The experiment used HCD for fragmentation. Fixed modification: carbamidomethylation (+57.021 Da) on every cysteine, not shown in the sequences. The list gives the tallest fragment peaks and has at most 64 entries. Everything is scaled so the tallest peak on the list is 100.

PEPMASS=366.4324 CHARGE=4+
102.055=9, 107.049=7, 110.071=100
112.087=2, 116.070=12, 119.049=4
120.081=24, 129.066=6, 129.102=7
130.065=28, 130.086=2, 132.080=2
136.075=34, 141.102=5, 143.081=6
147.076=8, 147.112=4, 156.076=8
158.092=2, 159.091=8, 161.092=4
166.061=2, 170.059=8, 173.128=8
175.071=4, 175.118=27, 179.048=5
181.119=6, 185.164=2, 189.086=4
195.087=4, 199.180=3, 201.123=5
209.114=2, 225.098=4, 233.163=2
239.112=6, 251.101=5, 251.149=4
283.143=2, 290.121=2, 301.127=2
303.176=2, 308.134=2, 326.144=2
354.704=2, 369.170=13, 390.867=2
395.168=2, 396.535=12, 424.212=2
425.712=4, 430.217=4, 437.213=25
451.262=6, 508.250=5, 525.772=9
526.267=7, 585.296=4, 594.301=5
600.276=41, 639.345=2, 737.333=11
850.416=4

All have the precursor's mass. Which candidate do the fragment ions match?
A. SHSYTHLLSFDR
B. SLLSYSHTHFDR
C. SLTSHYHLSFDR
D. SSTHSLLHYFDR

Answer: D

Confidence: 0.99
Annotation: 175.118 = y1, 437.213 = y3, 600.276 = y4, 737.333 = y5, 369.170 = y5++, 850.416 = y6, 425.712 = y6++, 525.772 = y8++, 594.301 = y9++, 396.535 = y9+++, 430.217 = y10+++, 175.071 = b2, 158.092 = y1-NH3, 585.296 = y9-H2O++, 395.168 = b4-H2O, 147.076 = a2, 161.092 = internal ST-CO, 173.128 = internal SL-CO, 189.086 = internal ST, 201.123 = internal SL, 225.098 = internal HS, 239.112 = internal TH, 251.149 = internal LH, 301.127 = internal HY, 308.134 = internal STH-H2O, 326.144 = internal STH, 451.262 = internal HSLL, 110.071 = imm. H, 112.087 = imm. R-NH3, 120.081 = imm. F, 136.075 = imm. Y